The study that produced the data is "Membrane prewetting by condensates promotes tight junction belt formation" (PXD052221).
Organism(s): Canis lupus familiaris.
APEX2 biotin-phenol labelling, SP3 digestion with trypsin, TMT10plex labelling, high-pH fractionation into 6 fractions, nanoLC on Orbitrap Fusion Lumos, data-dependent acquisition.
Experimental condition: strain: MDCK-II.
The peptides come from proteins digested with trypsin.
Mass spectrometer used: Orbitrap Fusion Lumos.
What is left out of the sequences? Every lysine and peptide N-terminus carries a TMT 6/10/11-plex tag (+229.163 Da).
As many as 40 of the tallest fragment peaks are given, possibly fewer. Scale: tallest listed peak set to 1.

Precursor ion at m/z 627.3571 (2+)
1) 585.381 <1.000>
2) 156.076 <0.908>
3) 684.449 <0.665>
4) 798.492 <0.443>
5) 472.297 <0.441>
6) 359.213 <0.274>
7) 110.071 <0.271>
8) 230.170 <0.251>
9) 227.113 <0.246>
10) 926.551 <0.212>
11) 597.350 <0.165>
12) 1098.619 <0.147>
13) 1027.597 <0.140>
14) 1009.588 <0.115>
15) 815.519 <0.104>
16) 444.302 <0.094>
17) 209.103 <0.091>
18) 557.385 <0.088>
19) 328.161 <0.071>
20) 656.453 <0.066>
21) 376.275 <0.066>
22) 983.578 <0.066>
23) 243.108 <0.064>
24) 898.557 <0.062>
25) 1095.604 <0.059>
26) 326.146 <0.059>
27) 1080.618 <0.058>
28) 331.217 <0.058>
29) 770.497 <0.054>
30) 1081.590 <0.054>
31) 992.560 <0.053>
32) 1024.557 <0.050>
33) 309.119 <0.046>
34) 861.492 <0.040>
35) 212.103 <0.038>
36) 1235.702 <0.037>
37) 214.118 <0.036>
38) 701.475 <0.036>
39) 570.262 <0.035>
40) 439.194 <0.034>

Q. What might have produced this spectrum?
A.
#1 EILVNQTAH (99%)

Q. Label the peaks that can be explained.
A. y1 (156.076), y2 (227.113), y3 (328.161), y5 (570.262), b1 (359.213), b2 (472.297), b3 (585.381), b4 (684.449), b5 (798.492), b6 (926.551), b7 (1027.597), y2-H2O (209.103), y4-NH3 (439.194), b7-H2O (1009.588), b8-H2O (1080.618), a1 (331.217), a2 (444.302), a3 (557.385), a4 (656.453), a5 (770.497), a6 (898.557), int(VN) (214.118), int(NQ) (243.108), Imm-H (110.071), cleaved tag (230.170)

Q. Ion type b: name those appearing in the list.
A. b1, b2, b3, b4, b5, b6 and b7.

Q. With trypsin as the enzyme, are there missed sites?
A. Zero missed sites.

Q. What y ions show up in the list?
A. y1, y2, y3 and y5.

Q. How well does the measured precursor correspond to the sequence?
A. From the calculated m/z, 627.3562, an error of +1.4 ppm follows.